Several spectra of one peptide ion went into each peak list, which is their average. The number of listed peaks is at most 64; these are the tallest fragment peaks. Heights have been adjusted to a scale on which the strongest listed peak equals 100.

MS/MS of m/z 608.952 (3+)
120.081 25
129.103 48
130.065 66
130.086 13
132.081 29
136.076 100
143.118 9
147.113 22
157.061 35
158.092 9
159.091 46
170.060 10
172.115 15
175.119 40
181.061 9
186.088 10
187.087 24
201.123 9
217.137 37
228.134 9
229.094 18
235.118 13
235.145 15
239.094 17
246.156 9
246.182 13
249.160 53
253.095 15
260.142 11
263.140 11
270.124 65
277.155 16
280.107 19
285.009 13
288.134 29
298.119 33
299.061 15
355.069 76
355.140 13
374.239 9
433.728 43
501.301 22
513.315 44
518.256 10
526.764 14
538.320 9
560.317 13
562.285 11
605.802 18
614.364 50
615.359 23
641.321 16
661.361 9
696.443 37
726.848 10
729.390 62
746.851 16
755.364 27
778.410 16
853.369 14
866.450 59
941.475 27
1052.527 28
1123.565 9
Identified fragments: y7 729.390, y8 866.450, y6 614.364, W immonium 159.091, y5 513.315, y8++ 433.728, y1 175.119, b2-H2O 298.119, a2 288.134, y9 1052.527, y15++ 755.364, y6 isotope 615.359, y11++ 605.802, internal GGN 229.094, y15-NH3++ 746.851, y12++ 641.321, y9++ 526.764, b3-H2O 355.140, y10++ 562.285, y14++ 726.848, y9-NH3++ 518.256, y2 246.156, y1-NH3 158.092, y10 1123.565
Proposed sequence: EWGGNASAWHDTPAVAR - 0.99
Modifications: none
Chemical formula: C80H113N25O25
Explained intensity: 39%

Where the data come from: Organism(s): Escherichia coli. Peptide fragmentation: HCD.